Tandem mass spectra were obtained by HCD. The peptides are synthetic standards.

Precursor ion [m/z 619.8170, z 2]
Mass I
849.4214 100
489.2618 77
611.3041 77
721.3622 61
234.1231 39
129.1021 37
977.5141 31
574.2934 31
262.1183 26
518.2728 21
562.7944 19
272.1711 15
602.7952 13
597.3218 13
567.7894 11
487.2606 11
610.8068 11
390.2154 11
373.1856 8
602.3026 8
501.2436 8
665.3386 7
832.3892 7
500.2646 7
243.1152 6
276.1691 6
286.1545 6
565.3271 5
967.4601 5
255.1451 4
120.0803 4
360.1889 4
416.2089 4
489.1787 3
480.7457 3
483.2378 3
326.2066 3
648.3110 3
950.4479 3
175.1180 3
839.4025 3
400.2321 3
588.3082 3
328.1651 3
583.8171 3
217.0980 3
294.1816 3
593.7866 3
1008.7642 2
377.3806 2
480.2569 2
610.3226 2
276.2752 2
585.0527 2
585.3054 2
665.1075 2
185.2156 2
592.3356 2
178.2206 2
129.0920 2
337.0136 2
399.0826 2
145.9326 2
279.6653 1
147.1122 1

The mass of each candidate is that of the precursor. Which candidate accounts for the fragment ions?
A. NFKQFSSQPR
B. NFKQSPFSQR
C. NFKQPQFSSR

A - NFKQFSSQPR.

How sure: 99%
Fragment assignments: {"120.0803": "Imm-F", "175.1180": "y1", "234.1231": "a2", "255.1451": "y2-NH3", "262.1183": "b2", "272.1711": "y2", "276.1691": "int. FK", "373.1856": "b3-NH3", "390.2154": "b3", "400.2321": "y3", "416.2089": "y7-H2O++", "480.2569": "y8-H2O++", "480.7457": "y8-NH3++", "487.2606": "y4", "489.2618": "y8++", "500.2646": "b4-H2O", "501.2436": "b4-NH3", "518.2728": "b4", "562.7944": "y9++", "574.2934": "y5", "610.8068": "p-H2O++", "611.3041": "p-NH3++", "648.3110": "b5-NH3", "665.3386": "b5", "721.3622": "y6", "832.3892": "y7-NH3", "839.4025": "b7", "849.4214": "y7", "967.4601": "b8", "977.5141": "y8"}